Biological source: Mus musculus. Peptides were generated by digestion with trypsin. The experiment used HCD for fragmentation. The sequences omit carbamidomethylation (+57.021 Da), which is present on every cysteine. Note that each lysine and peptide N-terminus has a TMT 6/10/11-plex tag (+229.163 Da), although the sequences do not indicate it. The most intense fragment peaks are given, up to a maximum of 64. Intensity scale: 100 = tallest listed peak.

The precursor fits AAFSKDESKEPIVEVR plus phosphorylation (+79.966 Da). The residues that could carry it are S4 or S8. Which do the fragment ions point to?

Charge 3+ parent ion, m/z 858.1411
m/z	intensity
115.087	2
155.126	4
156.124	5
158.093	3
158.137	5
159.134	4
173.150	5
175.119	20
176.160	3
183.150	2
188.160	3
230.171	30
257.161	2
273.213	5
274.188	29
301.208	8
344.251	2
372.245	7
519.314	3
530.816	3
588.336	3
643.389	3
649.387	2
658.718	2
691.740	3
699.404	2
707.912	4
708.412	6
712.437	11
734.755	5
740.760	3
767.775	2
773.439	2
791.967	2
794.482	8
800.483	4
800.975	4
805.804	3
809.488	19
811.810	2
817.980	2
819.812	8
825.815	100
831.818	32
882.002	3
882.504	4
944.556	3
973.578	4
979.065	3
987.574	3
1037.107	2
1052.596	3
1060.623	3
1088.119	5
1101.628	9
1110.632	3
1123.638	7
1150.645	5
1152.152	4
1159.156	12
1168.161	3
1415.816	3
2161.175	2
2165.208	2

y9++ at 643.389 and y10++ at 707.912 will fit S4 but will not fit S8. The site is S4, that is, AAFS(ph)KDESKEPIVEVR.

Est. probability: 99%
Labelled peaks:
y1-NH3 158.09
y1 175.12
cleaved tag 230.17
y2-NH3 257.16
a1 273.21
y2 274.19
b1 301.21
a2 344.25
b2 372.25
b3 519.31
b6-H3PO4++ 530.82
b4-H3PO4 588.34
y9++ 643.39
y10++ 707.91
y10++ 13C 708.41
y6 712.44
b10-H3PO4++ 882.00
b10-H3PO4++ 13C 882.50
b6-H3PO4 1060.62